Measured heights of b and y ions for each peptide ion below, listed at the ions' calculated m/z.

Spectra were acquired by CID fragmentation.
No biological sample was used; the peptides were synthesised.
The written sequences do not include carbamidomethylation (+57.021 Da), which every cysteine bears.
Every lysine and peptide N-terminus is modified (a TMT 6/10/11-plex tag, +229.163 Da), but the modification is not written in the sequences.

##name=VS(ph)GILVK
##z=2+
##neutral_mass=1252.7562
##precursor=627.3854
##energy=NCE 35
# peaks
- 925.532  7 y6
- 878.495  28 b6
- 779.427  22 b5
- 758.534  100 y5
- 701.512  9 y4
- 666.343  32 b4
- 588.428  68 y3
- 553.258  4 b3
- 496.237  18 b2
- 475.344  31 y2
- 376.276  52 y1
- 329.239  22 b1
$$$$

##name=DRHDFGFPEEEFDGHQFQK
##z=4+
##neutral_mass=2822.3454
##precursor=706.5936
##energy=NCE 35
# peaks
- 1104.542  6 b7
- 1093.505  5 y16 2+
- 1088.569  4 y7
- 1086.982  3 b16 2+
- 1035.992  30 y15 2+
- 1022.953  34 b15 2+
- 973.542  8 y6
- 962.457  10 y14 2+
- 957.474  5 b6
- 954.424  66 b14 2+
- 933.947  3 y13 2+
- 925.913  78 b13 2+
- 916.520  5 y5
- 900.453  3 b5
- 868.399  14 b12 2+
- 860.412  24 y12 2+
- 827.059  5 y18 3+
- 816.700  29 b18 3+
- 811.886  6 y11 2+
- 794.865  33 b11 2+
- 779.461  43 y4
- 775.025  19 y17 3+
- 774.013  30 b17 3+
- 753.384  18 b4
- 747.365  18 y10 2+
- 730.344  18 b10 2+
- 729.339  6 y16 3+
- 724.991  100 b16 3+
- 690.997  61 y15 3+
- 682.843  75 y9 2+
- 665.823  30 b9 2+
- 651.403  85 y3
- 641.974  9 y14 3+
- 638.357  9 b3
- 636.618  8 b14 3+
- 622.967  9 y13 3+
- 618.322  11 y8 2+
- 617.611  9 b13 3+
- 601.301  5 b8 2+
- 579.269  5 b12 3+
- 573.944  14 y12 3+
- 552.775  30 b7 2+
- 544.788  10 y7 2+
- 541.593  4 y11 3+
- 530.246  22 b11 3+
- 504.334  38 y2
- 501.298  5 b2
- 498.579  5 y10 3+
- 487.274  54 y6 2+
- 479.241  23 b6 2+
- 458.764  10 y5 2+
- 455.565  5 y9 3+
- 450.730  4 b5 2+
- 390.234  3 y4 2+
- 377.196  51 b4 2+
- 376.276  37 y1
- 368.852  5 b7 3+
- 345.197  19 b1
- 319.682  4 b3 2+
- 306.178  1 y5 3+
- 300.822  1 b5 3+
- 252.671  1 y2 2+
$$$$

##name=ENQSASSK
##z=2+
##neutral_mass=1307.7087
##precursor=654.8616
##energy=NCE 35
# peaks
- 950.510  100 y7
- 933.448  28 b7
- 846.415  17 b6
- 836.468  25 y6
- 759.383  51 b5
- 708.409  70 y5
- 688.346  35 b4
- 621.377  45 y4
- 601.314  76 b3
- 550.340  63 y3
- 475.759  1 y7 2+
- 473.256  28 b2
- 463.308  45 y2
- 376.276  49 y1
- 359.213  55 b1
$$$$

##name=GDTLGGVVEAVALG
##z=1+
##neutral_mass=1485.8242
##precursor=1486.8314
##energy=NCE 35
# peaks
- 1411.799  75 b13
- 1298.715  96 b12
- 1227.678  100 b11
- 1128.610  78 b10
- 1057.573  57 b9
- 928.530  35 b8
- 829.462  35 b7
- 730.393  19 b6
- 673.372  7 b5
- 616.350  9 b4
- 503.266  3 b3
$$$$

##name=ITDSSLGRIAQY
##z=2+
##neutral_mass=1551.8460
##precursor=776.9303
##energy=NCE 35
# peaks
- 1243.721  3 b10
- 1210.606  31 y11
- 1172.684  1 b9
- 1109.559  8 y10
- 1059.600  1 b8
- 994.532  100 y9
- 907.500  6 y8
- 903.498  4 b7
- 846.477  6 b6
- 820.468  4 y7
- 733.393  8 b5
- 707.383  5 y6
- 686.393  35 b11 2+
- 650.362  4 y5
- 646.361  5 b4
- 622.364  10 b10 2+
- 586.845  5 b9 2+
- 559.329  81 b3
- 530.303  13 b8 2+
- 444.302  4 b2
- 343.254  11 b1
- 310.140  2 y2
$$$$

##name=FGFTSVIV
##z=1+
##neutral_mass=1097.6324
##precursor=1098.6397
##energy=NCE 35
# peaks
- 981.561  100 b7
- 868.477  89 b6
- 769.408  38 b5
- 682.376  14 b4
- 581.328  11 b3
- 434.260  3 b2
- 377.239  3 b1
$$$$

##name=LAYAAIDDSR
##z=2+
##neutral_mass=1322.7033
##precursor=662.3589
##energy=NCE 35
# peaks
- 1149.599  3 b9
- 1062.567  100 b8
- 981.464  20 y9
- 947.540  40 b7
- 910.427  12 y8
- 832.513  16 b6
- 747.363  8 y7
- 719.429  18 b5
- 676.326  4 y6
- 605.289  2 y5
- 577.355  13 b3
- 492.205  2 y4
- 414.291  14 b2
- 377.178  21 y3
- 343.254  12 b1
- 262.151  75 y2
$$$$

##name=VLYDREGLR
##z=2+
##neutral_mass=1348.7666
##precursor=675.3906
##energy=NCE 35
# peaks
- 1175.662  14 b8
- 1062.578  2 b7
- 1021.543  4 y8
- 1005.557  20 b6
- 908.458  2 y7
- 876.514  5 b5
- 745.395  3 y6
- 720.413  100 b4
- 630.368  69 y5
- 605.386  6 b3
- 588.335  37 b8 2+
- 531.793  1 b7 2+
- 511.275  3 y8 2+
- 503.282  2 b6 2+
- 474.267  20 y4
- 442.323  7 b2
- 438.761  3 b5 2+
- 345.224  19 y3
- 329.239  9 b1
- 288.203  1 y2
$$$$

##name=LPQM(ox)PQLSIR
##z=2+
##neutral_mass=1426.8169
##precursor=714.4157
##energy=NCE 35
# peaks
- 1253.713  5 b9
- 1140.628  2 b8
- 1085.577  100 y9
- 1053.596  4 b7
- 988.524  1 y8
- 940.512  2 b6
- 860.466  8 y7
- 616.378  1 y5
- 568.366  9 b3
- 543.292  14 y9 2+
- 488.319  2 y4
- 440.307  2 b2
- 430.737  1 y7 2+
- 375.235  3 y3
- 343.254  82 b1
- 288.203  1 y2
$$$$

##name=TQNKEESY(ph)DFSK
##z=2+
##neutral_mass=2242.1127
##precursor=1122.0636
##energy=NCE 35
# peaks
- 1867.852  2 b11
- 1784.851  7 y10
- 1780.819  11 b10
- 1670.808  10 y9
- 1633.751  67 b9
- 1518.724  8 b8
- 1313.550  5 y8
- 1275.694  19 b7
- 1188.662  26 b6
- 1059.620  95 b5
- 1055.465  96 y6
- 968.433  29 y5
- 956.958  8 y11 2+
- 934.429  9 b11 2+
- 930.577  27 b4
- 892.929  12 y10 2+
- 890.913  10 b10 2+
- 835.908  7 y9 2+
- 817.379  11 b9 2+
- 759.866  5 b8 2+
- 725.403  12 y4
- 610.376  100 y3
- 592.757  23 y7 2+
- 573.319  7 b3
- 528.236  2 y6 2+
- 463.308  15 y2
- 459.276  7 b2
- 376.276  17 y1
- 331.218  2 b1
$$$$

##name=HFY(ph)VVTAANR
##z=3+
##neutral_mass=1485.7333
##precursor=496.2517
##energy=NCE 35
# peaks
- 973.450  1 y8
- 955.464  4 b5
- 856.396  17 b4
- 757.327  7 b3
- 730.421  9 y7
- 656.818  3 b9 2+
- 631.352  21 y6
- 564.278  4 b7 2+
- 560.763  13 y9 2+
- 532.284  82 y5
- 528.759  16 b6 2+
- 514.298  5 b2
- 487.229  6 y8 2+
- 478.236  41 b5 2+
- 431.236  37 y4
- 428.701  100 b4 2+
- 379.167  68 b3 2+
- 367.229  11 b1
- 365.714  1 y7 2+
- 360.199  20 y3
- 316.180  2 y6 2+
- 289.162  3 y2
- 266.646  4 y5 2+
- 216.122  3 y4 2+
- 175.119  2 y1
$$$$

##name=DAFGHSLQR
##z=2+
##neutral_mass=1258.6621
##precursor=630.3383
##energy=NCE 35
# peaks
- 1085.558  50 b8
- 957.499  19 b7
- 915.480  100 y8
- 844.442  71 y7
- 757.383  37 b5
- 697.374  44 y6
- 640.353  17 y5
- 620.324  25 b4
- 563.303  36 b3
- 543.282  50 b8 2+
- 503.294  20 y4
- 479.253  14 b7 2+
- 458.243  2 y8 2+
- 422.711  47 b6 2+
- 416.234  43 b2
- 379.195  19 b5 2+
- 345.197  93 b1
- 320.680  2 y5 2+
- 303.178  5 y2
- 252.150  1 y4 2+
$$$$

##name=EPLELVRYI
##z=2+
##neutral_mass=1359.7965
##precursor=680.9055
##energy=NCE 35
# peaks
- 1002.598  100 y8
- 910.545  15 b6
- 905.545  2 y7
- 811.476  21 b5
- 792.461  4 y6
- 698.392  32 b4
- 663.419  39 y5
- 615.358  22 b8 2+
- 569.350  6 b3
- 550.335  5 y4
- 533.827  67 b7 2+
- 501.803  2 y8 2+
- 456.266  2 b2
- 451.266  2 y3
- 359.213  46 b1
- 332.213  1 y5 2+
- 295.165  2 y2
$$$$